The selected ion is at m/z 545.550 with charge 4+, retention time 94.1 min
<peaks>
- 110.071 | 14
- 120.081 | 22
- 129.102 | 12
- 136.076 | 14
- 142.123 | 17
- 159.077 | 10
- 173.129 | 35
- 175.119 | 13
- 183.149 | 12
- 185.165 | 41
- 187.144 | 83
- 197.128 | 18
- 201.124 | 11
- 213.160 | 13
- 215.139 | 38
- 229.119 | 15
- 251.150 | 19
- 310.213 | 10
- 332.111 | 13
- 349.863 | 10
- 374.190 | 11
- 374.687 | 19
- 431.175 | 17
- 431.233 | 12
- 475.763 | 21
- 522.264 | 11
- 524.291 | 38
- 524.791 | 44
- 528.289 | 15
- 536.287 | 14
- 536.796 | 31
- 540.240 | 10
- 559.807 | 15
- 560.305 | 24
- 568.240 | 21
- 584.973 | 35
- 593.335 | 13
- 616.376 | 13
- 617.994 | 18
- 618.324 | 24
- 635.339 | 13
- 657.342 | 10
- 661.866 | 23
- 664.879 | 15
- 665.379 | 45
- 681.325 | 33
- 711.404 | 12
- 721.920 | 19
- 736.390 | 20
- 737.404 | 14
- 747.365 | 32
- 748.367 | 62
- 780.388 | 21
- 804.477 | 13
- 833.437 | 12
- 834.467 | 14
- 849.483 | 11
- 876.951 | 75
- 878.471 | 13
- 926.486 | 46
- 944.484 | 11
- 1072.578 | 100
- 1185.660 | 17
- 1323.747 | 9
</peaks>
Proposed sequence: LTIVSDEVHLPYDRPPLSK (prob. 0.90)
Explained intensity: 44%
Bond coverage: 8 of 18
From protein: Ferredoxin reductase (Rv0688, P95034)
Residues: 43-61
Precursor neutral mass: 2178.171 Da
Residues whose order the peaks leave open: L1-T2, D6-E7, P11-K19
Peak annotations: 1072.578 y9, 536.796 y9(2+), 1185.660 y10 +L, 593.335 y10(2+), 661.866 y11(2+) +H, 711.404 y12(2+) +V, 833.437 y14(2+) +DE, 876.951 y15(2+) +S, 584.973 y15(3+), 926.486 y16(2+) +V, 617.994 y16(3+), 215.139 b2 +LT, 129.102 y1-18, 528.289 y9-17(2+), 197.128 b2-18, 310.213 b3-18, 187.144 a2, 332.111 SDE internal, 431.175 VSDE internal, 110.071 immonium H, 136.076 immonium Y, 618.324 y16(3+) iso1

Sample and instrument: The specimen is from Mycobacterium tuberculosis H37Rv. Cleaved with trypsin. The measurements were made on Orbitrap Eclipse.